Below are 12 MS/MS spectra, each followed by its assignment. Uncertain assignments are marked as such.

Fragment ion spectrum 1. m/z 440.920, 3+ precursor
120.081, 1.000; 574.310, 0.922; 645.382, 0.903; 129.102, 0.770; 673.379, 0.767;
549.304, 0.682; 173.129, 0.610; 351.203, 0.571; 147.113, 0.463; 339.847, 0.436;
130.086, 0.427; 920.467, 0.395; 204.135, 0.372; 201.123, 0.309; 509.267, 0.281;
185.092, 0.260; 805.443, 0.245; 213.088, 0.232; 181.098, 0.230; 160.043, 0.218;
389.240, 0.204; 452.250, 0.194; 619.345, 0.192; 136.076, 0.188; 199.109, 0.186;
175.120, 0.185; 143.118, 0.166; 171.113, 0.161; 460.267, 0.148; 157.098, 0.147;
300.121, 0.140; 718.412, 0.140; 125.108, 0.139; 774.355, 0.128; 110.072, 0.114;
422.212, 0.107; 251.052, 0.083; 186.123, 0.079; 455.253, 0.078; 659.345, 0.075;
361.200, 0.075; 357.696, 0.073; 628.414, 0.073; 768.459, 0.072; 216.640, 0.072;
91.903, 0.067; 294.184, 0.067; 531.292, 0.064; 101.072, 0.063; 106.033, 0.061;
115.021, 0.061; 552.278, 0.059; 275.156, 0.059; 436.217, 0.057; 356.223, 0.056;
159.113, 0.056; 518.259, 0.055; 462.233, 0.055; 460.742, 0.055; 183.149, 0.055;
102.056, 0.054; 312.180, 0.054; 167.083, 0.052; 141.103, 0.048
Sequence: (+57.02)-RFVNVVPTFGK
Est. probability: 70%
Assignments: 120.081 Imm-F, 129.102 y1-H2O, 130.086 y1-NH3, 147.113 y1, 186.123 y2-H2O, 204.135 y2, 275.156 y5(2+), 351.203 y3, 361.200 b2, 452.250 y4, 460.267 b3, 531.292 y5-H2O, 549.304 y5, 574.310 b4, 645.382 a5, 673.379 b5

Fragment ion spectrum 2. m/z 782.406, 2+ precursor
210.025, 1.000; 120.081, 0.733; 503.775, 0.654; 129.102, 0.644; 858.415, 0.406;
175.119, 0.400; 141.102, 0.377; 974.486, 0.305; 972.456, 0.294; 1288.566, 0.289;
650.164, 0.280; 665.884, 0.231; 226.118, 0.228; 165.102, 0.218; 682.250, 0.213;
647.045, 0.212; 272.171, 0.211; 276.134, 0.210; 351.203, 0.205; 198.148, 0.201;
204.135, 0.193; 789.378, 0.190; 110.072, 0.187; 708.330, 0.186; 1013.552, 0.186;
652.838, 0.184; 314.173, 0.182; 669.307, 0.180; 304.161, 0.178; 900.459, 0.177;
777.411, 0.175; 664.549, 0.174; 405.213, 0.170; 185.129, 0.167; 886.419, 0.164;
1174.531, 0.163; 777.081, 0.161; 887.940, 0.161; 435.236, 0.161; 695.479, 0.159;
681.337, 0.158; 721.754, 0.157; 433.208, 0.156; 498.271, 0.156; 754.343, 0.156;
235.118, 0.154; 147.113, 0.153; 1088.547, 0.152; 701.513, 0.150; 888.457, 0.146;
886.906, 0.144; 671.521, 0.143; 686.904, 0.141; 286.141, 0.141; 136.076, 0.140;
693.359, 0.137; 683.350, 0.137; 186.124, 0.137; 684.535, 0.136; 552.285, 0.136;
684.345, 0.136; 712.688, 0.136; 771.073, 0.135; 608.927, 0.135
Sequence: ALEYLK(+57.02)QEVEER
Est. probability: 40%
Assignments: 136.076 Imm-Y, 175.119 y1, 185.129 b2, 304.161 y2, 314.173 b3, 433.208 y3, 681.337 y10-H2O(2+), 789.378 y6, 974.486 y7

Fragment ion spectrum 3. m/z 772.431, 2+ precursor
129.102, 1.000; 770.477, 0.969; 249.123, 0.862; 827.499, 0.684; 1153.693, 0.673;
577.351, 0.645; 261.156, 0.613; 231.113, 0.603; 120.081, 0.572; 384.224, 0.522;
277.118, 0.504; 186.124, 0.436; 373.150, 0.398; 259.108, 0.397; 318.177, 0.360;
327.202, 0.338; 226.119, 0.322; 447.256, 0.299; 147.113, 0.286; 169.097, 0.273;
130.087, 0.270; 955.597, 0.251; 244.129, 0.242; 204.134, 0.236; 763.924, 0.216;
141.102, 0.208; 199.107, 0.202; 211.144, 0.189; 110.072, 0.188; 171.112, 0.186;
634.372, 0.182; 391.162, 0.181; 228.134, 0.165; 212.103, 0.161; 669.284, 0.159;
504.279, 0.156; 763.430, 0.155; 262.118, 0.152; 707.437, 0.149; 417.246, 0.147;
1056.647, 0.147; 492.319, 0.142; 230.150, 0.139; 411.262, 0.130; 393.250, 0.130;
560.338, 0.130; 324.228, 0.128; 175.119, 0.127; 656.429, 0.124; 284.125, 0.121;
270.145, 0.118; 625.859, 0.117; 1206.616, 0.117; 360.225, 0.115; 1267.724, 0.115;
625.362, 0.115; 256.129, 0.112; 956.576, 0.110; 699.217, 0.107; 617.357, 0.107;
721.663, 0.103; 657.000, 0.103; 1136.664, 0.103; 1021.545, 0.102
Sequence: EFNPTK(+57.02)PLLSVNK
Est. probability: 70%
Assignments: 120.081 Imm-F, 129.102 y1-H2O, 130.087 y1-NH3, 147.113 y1, 171.112 int. PT-CO, 199.107 int. PT, 211.144 int. PL, 212.103 int. NP, 244.129 y2-NH3, 249.123 a2, 259.108 b2-H2O, 261.156 y2, 262.118 int. FN, 277.118 b2, 324.228 int. PLL, 360.225 y3, 373.150 b3-H2O, 384.224 int. PTK(+57.02), 391.162 b3, 411.262 int. PLLS, 447.256 y4, 560.338 y5, 577.351 y10(2+), 625.362 y11-H2O(2+), 625.859 y11-NH3(2+), 634.372 y11(2+), 770.477 y7, 955.597 y8, 1056.647 y9, 1136.664 y10-NH3, 1153.693 y10

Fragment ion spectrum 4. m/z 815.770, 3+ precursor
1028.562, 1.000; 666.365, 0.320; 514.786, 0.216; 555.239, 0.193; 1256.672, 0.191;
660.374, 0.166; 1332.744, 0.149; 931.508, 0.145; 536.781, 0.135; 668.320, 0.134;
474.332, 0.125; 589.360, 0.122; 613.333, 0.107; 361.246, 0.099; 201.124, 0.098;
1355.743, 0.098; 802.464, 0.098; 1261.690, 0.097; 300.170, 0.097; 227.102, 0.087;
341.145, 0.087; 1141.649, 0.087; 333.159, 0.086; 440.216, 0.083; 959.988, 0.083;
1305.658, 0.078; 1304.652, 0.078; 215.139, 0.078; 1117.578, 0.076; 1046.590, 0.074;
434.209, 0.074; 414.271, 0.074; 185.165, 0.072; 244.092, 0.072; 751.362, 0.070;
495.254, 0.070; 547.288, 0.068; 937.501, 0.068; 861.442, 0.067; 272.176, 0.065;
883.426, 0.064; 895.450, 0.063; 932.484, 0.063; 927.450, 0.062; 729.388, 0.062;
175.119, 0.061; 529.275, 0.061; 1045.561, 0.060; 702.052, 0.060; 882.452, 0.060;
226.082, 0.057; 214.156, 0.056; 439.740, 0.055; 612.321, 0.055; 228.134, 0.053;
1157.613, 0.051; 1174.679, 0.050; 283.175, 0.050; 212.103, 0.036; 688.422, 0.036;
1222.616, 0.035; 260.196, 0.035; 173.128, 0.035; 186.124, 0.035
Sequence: (+57.02)-M(+15.99)KTILSNQTVDIPENVDITLK
Est. probability: 65%
Lower-ranked matches: M(+15.99)K(+57.02)TILSNQTVDIPENVDITLK, 10%
Assignments for the first candidate: 173.128 int. LS-CO, 201.124 int. LS, 215.139 int. TI, 226.082 int. EN-H2O, 227.102 int. PE, 244.092 int. EN, 260.196 y2, 333.159 b2, 341.145 int. PEN, 361.246 y3, 434.209 b3, 440.216 int. PENV, 474.332 y4, 495.254 b8(2+), 514.786 y9(2+), 529.275 b4-H2O, 536.781 b9-H2O(2+), 547.288 b4, 555.239 int. PENVD, 589.360 y5, 660.374 b5, 668.320 int. PENVDI, 688.422 y6, 729.388 b6-H2O, 802.464 y7, 861.442 b7, 931.508 y8, 1028.562 y9, 1141.649 y10, 1256.672 y11, 1304.652 b11, 1305.658 b11+i, 1355.743 y12

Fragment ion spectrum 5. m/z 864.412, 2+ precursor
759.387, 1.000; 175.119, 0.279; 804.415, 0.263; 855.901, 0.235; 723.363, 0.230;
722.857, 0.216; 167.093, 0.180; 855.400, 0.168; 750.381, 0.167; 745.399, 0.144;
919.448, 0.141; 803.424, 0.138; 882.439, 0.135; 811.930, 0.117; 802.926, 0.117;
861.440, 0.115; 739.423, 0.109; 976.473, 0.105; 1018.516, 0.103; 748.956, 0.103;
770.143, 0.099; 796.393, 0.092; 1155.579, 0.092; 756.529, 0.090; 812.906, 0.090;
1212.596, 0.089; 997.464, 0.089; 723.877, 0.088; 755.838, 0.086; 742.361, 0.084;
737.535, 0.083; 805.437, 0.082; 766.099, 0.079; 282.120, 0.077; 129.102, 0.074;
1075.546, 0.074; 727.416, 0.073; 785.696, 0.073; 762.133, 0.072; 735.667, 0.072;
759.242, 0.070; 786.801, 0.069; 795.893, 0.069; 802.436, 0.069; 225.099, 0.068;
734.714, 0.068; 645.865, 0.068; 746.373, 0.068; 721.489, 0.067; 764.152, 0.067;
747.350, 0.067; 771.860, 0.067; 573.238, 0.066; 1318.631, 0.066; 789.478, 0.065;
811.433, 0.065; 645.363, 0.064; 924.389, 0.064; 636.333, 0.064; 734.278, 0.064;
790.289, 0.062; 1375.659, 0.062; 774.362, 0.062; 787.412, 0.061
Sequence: (+57.02)-HSQYHVDGSLEKDR
Est. probability: 30%
Lower-ranked matches: H(+57.02)SQYHVDGSLEKDR, 30%; HSQYH(+57.02)VDGSLEKDR, 15%
Assignments for the first candidate: 167.093 a1, 175.119 y1, 282.120 b2, 573.238 b4, 804.415 y7, 855.400 precursor-H2O(2+), 855.901 precursor-NH3(2+), 919.448 y8, 924.389 b7, 1018.516 y9, 1155.579 y10, 1318.631 y11

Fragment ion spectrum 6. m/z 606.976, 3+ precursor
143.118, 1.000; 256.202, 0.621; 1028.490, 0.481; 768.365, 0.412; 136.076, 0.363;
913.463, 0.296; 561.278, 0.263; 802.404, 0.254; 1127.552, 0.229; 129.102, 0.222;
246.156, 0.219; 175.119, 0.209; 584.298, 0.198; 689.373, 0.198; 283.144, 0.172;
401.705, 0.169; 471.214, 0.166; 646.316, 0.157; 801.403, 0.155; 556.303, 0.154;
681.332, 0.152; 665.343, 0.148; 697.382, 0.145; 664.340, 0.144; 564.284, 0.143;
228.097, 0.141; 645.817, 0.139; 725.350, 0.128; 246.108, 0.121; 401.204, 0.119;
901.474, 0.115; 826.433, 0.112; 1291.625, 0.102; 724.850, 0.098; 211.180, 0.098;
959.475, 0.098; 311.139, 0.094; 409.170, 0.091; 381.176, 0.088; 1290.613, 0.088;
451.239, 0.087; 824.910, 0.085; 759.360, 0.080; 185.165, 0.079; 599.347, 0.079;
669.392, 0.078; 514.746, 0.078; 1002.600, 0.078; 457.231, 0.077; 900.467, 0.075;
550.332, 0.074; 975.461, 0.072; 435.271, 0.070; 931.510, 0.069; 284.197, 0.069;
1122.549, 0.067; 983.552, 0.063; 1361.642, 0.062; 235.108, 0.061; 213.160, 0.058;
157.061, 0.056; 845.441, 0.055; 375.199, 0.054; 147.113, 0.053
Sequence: RGPC(+57.02)IIYNED(+57.02)NGIIK
Est. probability: 20%
Lower-ranked matches: RGPC(+57.02)IIYNE(+57.02)DNGIIK, 15%
Assignments for the first candidate: 129.102 y1-H2O, 136.076 Imm-Y, 147.113 y1, 471.214 b4, 556.303 a5, 584.298 b5, 697.382 b6, 845.441 y7, 959.475 y8, 1122.549 y9

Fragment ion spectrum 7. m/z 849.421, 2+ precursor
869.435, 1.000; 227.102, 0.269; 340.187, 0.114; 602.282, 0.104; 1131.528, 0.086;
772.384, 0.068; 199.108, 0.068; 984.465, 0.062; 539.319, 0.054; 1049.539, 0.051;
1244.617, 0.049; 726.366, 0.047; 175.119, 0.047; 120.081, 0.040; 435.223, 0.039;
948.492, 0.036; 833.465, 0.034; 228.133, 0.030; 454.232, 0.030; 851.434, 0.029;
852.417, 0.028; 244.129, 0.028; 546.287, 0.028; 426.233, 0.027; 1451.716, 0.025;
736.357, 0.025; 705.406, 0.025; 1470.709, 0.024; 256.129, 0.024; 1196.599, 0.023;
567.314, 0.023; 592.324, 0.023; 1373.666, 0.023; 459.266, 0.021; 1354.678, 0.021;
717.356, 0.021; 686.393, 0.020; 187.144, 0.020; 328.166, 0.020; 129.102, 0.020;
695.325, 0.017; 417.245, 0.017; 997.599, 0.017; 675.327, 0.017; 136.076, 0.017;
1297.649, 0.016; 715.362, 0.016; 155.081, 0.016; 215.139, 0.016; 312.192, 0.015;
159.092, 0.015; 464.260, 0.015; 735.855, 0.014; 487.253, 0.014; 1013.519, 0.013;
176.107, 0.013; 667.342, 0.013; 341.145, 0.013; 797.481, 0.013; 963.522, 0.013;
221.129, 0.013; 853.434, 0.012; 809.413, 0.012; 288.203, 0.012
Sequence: no peptide assigned

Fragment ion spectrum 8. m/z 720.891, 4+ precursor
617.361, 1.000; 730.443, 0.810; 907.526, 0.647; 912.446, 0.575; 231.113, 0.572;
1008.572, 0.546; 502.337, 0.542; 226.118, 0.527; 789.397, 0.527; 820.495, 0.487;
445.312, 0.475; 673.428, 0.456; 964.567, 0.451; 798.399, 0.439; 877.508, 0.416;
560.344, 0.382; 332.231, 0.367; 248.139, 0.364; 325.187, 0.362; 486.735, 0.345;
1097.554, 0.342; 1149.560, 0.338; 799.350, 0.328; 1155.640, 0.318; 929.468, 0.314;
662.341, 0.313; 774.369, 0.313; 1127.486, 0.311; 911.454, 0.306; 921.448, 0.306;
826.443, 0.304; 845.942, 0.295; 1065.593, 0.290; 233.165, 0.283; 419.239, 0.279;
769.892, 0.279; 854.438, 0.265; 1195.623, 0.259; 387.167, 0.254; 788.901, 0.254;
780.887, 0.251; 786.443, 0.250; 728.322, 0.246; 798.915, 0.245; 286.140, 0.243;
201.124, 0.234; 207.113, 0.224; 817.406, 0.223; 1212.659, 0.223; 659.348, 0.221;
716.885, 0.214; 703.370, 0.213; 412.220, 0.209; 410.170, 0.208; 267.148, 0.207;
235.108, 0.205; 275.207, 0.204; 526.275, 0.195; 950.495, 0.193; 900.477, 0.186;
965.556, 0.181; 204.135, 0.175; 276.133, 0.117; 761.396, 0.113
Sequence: QFQFGHALK(+57.02)PQVSSIFTSFLDGLKK
Est. probability: 35%
Assignments: 248.139 a2, 275.207 y2, 276.133 b2, 286.140 int. LDG, 325.187 int. PQV, 387.167 b3-NH3, 412.220 int. PQVS, 445.312 y4, 560.344 y5, 673.428 y6, 728.322 b6-NH3, 798.399 b14-NH3(2+), 799.350 b7-NH3, 820.495 y7, 826.443 y22(3+), 854.438 b15-H2O(2+), 907.526 y8, 911.454 b8-H2O, 912.446 b8-NH3, 929.468 b8, 1008.572 y9, 1097.554 b9-NH3, 1155.640 y10

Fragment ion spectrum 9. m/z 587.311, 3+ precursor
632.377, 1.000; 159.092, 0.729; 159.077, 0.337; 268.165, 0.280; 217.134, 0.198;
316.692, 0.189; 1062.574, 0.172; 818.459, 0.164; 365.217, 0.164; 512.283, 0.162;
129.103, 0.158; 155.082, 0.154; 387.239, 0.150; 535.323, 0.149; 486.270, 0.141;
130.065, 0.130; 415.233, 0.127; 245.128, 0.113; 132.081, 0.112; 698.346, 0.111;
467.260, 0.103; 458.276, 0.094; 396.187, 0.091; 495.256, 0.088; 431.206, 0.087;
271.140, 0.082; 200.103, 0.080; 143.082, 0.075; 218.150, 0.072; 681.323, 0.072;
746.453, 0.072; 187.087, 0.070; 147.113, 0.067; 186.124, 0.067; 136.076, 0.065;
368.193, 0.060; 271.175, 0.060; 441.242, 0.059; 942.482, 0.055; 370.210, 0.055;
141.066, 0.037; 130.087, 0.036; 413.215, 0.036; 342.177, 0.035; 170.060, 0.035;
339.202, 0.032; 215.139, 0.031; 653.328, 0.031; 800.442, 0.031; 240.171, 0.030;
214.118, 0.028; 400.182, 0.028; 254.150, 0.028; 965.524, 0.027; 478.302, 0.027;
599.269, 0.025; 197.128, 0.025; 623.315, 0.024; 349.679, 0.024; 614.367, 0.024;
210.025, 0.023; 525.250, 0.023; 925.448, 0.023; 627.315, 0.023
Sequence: none found

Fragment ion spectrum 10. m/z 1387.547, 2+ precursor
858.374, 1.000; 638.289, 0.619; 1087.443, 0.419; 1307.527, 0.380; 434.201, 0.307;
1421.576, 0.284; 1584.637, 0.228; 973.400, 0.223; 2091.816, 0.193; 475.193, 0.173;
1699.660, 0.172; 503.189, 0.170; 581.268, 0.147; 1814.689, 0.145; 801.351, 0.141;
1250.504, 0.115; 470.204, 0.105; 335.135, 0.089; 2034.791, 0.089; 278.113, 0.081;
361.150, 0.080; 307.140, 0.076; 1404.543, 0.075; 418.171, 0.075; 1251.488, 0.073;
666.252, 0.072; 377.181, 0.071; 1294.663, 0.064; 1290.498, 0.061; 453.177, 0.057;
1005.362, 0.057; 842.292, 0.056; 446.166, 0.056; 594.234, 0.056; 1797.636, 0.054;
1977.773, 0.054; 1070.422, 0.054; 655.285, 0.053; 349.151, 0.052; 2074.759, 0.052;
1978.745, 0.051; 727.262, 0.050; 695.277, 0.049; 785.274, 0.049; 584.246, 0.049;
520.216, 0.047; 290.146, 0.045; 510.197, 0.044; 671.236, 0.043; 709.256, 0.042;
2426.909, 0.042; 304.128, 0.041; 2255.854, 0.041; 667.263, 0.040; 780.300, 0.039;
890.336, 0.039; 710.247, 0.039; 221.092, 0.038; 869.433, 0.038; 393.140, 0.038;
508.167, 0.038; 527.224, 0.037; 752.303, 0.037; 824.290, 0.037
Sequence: no confident match

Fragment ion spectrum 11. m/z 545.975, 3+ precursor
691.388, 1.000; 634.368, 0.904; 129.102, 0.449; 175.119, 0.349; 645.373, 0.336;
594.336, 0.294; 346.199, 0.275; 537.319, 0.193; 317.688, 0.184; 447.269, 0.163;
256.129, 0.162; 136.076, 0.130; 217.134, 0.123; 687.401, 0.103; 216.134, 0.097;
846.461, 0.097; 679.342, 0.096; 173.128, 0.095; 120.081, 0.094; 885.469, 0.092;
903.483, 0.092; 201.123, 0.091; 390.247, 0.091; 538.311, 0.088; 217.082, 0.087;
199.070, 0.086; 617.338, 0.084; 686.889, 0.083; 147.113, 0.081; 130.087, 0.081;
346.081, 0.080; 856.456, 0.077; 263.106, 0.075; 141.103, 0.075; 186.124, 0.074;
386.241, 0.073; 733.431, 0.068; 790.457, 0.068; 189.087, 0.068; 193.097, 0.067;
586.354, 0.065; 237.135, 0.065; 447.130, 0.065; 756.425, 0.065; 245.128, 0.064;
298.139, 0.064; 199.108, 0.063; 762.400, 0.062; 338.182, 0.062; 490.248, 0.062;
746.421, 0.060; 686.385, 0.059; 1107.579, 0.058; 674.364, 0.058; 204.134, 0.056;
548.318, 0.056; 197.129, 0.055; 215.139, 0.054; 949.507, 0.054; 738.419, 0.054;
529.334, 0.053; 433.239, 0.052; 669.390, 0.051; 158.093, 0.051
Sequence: (+57.02)-SKITVTSEVPFSKR
Est. probability: 30%
Lower-ranked matches: SK(+57.02)ITVTSEVPFSKR, 20%
Assignments for the first candidate: 120.081 Imm-F, 158.093 y1-NH3, 175.119 y1, 256.129 b2-NH3, 317.688 y5(2+), 386.241 b3, 390.247 y3, 537.319 y4, 586.354 b5, 617.338 y5-NH3, 634.368 y5, 669.390 b6-H2O, 687.401 b6, 733.431 y6, 746.421 y13(2+), 756.425 b7-H2O, 885.469 b8-H2O, 903.483 b8, 949.507 y8

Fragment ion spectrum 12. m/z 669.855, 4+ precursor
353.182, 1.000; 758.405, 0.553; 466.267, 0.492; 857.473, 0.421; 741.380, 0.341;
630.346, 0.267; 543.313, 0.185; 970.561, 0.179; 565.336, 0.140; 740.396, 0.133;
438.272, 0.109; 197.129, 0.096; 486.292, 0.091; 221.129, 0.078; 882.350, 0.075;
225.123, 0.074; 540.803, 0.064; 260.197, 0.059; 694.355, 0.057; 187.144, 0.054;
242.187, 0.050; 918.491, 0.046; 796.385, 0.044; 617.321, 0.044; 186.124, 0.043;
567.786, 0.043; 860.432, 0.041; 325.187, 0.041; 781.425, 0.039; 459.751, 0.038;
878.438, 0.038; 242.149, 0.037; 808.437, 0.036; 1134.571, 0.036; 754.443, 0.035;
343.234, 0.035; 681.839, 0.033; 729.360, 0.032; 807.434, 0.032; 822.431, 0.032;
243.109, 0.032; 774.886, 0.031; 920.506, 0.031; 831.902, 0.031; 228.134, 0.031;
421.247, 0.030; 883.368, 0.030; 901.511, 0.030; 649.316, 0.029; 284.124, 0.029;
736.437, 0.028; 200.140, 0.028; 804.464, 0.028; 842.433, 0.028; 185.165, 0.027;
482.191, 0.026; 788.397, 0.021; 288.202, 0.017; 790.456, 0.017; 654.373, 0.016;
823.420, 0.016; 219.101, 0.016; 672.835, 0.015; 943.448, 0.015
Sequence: (+57.02)-LLKQVDFLNWEVTDHNLHELR
Est. probability: 20%
Lower-ranked matches: LLK(+57.02)QVDFLNWEVTDHNLHELR, 10%; LLKQVD(+57.02)FLNWEVTDHNLHELR, 5%
Assignments for the first candidate: 288.202 y2, 325.187 y5-H2O(2+), 459.751 y7(2+), 567.786 y9(2+), 617.321 y10(2+), 672.835 y11-H2O(2+), 681.839 y11(2+), 736.437 b6-H2O, 754.443 b6, 774.886 y12(2+), 781.425 y6, 822.431 b13(2+), 831.902 y13(2+), 901.511 b7, 918.491 y7, 1134.571 y9

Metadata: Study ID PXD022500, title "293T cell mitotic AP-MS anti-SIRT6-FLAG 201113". The sample originates from Homo sapiens. Paclitaxel-arrested 293T cells lysed, anti-FLAG immunoprecipitation, SDS-PAGE, in-gel tryptic digestion; nano-LC C18 120 min gradient, Q Exactive HF-X DDA, ion trap CID MS/MS; Sequest HT/Proteome Discoverer and SAINT scoring. enzyme=trypsin. Method used for fragmentation: HCD.